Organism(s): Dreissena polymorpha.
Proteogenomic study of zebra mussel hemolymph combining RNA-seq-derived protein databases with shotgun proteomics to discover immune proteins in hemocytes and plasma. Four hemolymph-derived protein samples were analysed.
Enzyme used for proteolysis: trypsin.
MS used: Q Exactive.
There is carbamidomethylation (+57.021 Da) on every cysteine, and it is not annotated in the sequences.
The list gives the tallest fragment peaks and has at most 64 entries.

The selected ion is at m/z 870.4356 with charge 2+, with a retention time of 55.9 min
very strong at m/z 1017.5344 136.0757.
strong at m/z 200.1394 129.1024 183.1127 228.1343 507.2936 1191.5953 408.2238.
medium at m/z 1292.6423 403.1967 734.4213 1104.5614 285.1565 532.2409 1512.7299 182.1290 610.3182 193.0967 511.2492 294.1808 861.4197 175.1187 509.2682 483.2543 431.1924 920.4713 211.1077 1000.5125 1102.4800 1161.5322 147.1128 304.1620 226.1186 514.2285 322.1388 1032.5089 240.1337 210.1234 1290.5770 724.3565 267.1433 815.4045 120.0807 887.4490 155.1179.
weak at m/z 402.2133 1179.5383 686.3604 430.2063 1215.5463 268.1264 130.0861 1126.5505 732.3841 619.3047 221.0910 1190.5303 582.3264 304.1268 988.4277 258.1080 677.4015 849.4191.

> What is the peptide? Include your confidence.
#1 QVGYTSSPGEGGIVNFK (0.99)

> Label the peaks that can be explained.
imm(F) = 120.0807, y1-H2O = 129.1024, y1-NH3 = 130.0861, imm(Y) = 136.0757, y1 = 147.1128, int GY-CO = 193.0967, a2 = 200.1394, b2-H2O = 210.1234, b2-NH3 = 211.1077, int GY = 221.0910, b2 = 228.1343, b3-H2O = 267.1433, b3-NH3 = 268.1264, b3 = 285.1565, y2 = 294.1808, int GYT-H2O = 304.1268, int GYT = 322.1388, y3 = 408.2238, b4-H2O = 430.2063, b4-NH3 = 431.1924, y4 = 507.2936, y10(2+) = 509.2682, int PGEGGI = 511.2492, b5-NH3 = 532.2409, y6 = 677.4015, y7 = 734.4213, prec-H2O(2+) = 861.4197, y9 = 920.4713, b10-H2O = 988.4277, y10-NH3 = 1000.5125, y10 = 1017.5344, b12-H2O = 1102.4800, y11 = 1104.5614, y12 = 1191.5953, b13-H2O = 1215.5463, y13 = 1292.6423, y15 = 1512.7299
Probable co-eluting peptide: AMREVVEM(+15.99)LDKEENGELSVEER/3 at m/z 870.08, with y1 = 175.1187, y2 = 304.1620, y5 = 619.3047, b6 = 686.3604, y6 = 732.3841, b7 = 815.4045, y10 = 1161.5322, y11 = 1290.5770